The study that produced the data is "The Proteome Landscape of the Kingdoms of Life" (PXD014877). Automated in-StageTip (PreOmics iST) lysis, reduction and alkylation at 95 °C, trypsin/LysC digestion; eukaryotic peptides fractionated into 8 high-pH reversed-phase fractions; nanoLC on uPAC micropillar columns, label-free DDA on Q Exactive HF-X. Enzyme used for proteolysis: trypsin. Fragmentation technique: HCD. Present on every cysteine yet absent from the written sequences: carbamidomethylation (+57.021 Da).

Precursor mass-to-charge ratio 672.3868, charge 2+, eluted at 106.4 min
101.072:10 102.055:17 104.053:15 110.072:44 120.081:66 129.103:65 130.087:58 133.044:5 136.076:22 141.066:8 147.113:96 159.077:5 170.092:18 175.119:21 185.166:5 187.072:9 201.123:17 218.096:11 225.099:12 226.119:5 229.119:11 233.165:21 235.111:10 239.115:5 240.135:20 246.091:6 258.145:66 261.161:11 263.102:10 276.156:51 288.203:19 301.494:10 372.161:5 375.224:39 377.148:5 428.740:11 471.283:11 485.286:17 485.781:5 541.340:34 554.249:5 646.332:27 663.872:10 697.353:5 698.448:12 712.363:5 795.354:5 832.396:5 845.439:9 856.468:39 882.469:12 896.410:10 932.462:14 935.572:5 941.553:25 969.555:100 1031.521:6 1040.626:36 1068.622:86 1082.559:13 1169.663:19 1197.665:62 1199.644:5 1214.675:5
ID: FDNLRPLIVEK (prob. 99%)
Modifications: none
Formula: C62H102N16O17
Monoisotopic mass: 1342.7609 Da
Precursor error: -1.4 ppm
Explained intensity: 72%
Bonds covered: 7 of 10
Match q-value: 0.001
Protein: Coatomer subunit beta (COPB1, Q5ZIA5)
Protein positions: 431-441
Species: Gallus gallus
Neutral mass: 1342.759 Da
Order not fixed by the main ion series: F1-D2, L4-R5, P6-L7
Interpreted peaks: 147.11 is y1 | 276.16 is y2 | 375.22 is y3 | 698.45 is y6 | 541.34 is y9++ | 263.10 is b2 | 377.15 is b3 | 646.33 is b5 | 856.47 is b7 | 428.74 is b7++ | 969.56 is b8 | 485.29 is b8++ | 1068.62 is b9 | 1197.67 is b10 | 129.10 is y1-H2O | 130.09 is y1-NH3 | 258.15 is y2-H2O | 471.28 is y4-NH3 | 235.11 is a2 | 941.55 is a8 | 1040.63 is a9 | 1169.66 is a10 | 663.87 is parent-NH3++ | 201.12 is int VE-CO | 229.12 is int VE | 102.06 is imm E | 120.08 is imm F